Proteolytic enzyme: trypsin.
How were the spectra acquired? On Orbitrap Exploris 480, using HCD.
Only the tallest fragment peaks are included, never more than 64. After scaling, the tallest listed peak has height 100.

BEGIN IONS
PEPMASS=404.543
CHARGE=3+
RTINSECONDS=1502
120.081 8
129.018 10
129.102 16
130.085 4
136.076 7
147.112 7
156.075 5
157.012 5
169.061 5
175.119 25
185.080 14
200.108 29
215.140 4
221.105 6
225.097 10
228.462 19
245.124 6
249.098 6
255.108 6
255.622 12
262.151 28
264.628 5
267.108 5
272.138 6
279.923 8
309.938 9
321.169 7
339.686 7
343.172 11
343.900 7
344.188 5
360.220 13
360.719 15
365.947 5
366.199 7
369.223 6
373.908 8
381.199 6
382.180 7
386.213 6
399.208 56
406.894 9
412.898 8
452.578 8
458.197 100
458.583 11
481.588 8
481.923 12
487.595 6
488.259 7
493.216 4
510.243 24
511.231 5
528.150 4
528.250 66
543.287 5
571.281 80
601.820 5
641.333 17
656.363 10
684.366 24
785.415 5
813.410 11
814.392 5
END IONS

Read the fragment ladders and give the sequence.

With m/z 404.543 and charge 3+, the precursor has a neutral mass of 1210.607 Da.

y series, C-terminal end first, starting from the mass of water plus a proton (19.018):
y1 175.119: +156.101 = R
y2 262.151: +87.032 = S
y3 399.208: +137.057 = H
y4 528.250: +129.042 = E
y5 641.333: +113.083 = L/I
Subtract the last y ion from the whole peptide (MH+): 570.28 = a gap that this step does not resolve

b-ion ladder, read starting at the N-terminus, from a single proton (1.007):
b2 272.138: +271.131 = a gap that could be D + R
b3 343.172: +71.034 = A
b4 458.197: +115.025 = D
b5 571.281: +113.084 = L/I
b6 684.366: +113.085 = L/I
b7 813.410: +129.044 = E
From the last b ion to the whole peptide (MH+, less water): 380.19 = a gap that this step does not resolve

Putting the steps together: <271.131>ADLLEHSR. This is not a full sequence. L = Leu or Ile.

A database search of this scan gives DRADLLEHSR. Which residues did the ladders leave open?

DR accounts for the 271.131 gap (calc. 271.128).
Calculated mass 1210.605 Da; observed 1210.607 Da.

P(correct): 99%
Peak identities: 175.119 -> y1, 200.108 -> y3++, 225.097 -> internal HS, 245.124 -> y2-NH3, 249.098 -> internal EH-H2O, 255.108 -> b2-NH3, 255.622 -> y4-H2O++, 262.151 -> y2, 264.628 -> y4++, 267.108 -> internal EH, 272.138 -> b2, 321.169 -> y5++, 343.172 -> b3, 366.199 -> y9+++, 381.199 -> y3-H2O, 382.180 -> y3-NH3, 399.208 -> y3, 458.197 -> b4, 510.243 -> y4-H2O, 511.231 -> y4-NH3, 528.250 -> y4, 543.287 -> a5, 571.281 -> b5, 641.333 -> y5, 684.366 -> b6, 785.415 -> a7, 813.410 -> b7